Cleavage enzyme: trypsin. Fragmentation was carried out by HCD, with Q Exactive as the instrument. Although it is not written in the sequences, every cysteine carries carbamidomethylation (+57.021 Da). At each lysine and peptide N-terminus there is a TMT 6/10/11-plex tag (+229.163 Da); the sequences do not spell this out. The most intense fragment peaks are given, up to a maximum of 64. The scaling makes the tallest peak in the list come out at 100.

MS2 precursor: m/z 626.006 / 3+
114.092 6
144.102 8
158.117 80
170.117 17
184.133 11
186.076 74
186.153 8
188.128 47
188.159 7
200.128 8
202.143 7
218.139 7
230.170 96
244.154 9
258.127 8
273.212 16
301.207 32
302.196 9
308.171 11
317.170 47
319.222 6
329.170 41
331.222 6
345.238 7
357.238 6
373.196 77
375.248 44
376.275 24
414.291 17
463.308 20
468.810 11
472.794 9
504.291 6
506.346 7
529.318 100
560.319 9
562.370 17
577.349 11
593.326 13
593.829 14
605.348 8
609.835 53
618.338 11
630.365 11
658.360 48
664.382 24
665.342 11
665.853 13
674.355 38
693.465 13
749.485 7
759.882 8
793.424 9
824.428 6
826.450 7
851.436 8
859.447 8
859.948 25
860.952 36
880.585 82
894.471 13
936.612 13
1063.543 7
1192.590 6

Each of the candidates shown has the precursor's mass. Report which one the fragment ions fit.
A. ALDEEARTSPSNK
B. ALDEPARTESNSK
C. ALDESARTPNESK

Candidate B. The b and y ion matches total 8 for A, 13 for B and 8 for C.

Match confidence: 90%
Fragment ions:
- whole tag, 230.170
- a1, 273.212
- b1, 301.207
- y1, 376.275
- b2, 414.291
- y2, 463.308
- b3, 529.318
- y3-NH3, 560.319
- y3, 577.349
- y9++, 609.835
- a4, 630.365
- b4, 658.360
- y4, 664.382
- y10++, 674.355
- y5, 793.424
- b6, 826.450
- y6, 894.471